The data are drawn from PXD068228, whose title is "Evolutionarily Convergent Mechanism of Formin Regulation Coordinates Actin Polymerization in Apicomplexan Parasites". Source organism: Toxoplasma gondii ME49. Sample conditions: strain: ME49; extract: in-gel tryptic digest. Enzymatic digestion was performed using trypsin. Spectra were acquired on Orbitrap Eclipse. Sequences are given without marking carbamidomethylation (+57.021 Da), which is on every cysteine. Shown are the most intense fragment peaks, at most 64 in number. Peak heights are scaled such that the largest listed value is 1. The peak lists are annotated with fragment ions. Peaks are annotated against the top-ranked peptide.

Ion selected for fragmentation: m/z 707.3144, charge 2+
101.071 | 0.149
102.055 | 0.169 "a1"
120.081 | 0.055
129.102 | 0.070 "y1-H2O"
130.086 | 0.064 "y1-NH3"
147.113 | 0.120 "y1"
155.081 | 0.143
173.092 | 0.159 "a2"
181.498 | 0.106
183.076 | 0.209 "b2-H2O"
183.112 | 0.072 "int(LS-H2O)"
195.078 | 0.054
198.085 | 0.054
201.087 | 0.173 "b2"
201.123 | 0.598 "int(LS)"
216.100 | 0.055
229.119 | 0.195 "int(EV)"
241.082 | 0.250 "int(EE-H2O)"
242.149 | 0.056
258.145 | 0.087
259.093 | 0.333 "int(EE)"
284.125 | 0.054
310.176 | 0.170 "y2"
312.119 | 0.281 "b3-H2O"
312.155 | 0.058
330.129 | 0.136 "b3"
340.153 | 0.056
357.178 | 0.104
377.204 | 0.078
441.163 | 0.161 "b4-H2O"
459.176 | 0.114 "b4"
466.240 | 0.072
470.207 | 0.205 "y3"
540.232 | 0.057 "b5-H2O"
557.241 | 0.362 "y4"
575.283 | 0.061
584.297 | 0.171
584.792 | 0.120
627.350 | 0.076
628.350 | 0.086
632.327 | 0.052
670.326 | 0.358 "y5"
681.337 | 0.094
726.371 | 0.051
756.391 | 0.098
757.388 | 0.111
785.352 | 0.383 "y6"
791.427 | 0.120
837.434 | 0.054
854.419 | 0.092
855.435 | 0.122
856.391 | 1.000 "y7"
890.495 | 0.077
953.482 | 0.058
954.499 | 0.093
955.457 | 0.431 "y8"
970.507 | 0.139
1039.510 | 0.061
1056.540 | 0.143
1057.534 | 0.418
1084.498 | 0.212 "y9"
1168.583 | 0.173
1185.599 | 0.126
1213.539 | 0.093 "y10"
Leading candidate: EAEEVADLSCYK
Conf.: near certain
Alternative assignments: nothing close
PTMs: only the fixed ones
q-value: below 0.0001
From protein: Leucine rich repeat-containing protein (TGME49_294930, A0A125YW80)
Location: 388-399
Organism: Toxoplasma gondii
Neutral mass: 1412.614 Da
Stretches of unproven order: E1-A2